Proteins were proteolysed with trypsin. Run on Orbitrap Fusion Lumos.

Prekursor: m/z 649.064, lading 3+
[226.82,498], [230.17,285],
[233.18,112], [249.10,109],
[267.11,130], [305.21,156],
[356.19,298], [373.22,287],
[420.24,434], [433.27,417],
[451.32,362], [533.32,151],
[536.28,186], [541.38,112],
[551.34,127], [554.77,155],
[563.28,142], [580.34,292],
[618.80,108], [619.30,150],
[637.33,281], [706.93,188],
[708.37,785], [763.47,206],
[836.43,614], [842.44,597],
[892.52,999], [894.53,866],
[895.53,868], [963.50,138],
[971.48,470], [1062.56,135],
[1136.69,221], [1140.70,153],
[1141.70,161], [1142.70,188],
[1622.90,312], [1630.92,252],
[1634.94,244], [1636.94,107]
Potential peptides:
1. (+304.21)-DLN(+0.98)SEVVK(+304.21)K(+304.21) - medium
Observed mass: 1944.170 Da
Peak assignments:
305.21: cleaved tag
420.24: b1
451.32: y1
533.32: b2
541.38: y4++
706.93: y7++
763.47: y8++
963.50: b6
1062.56: b7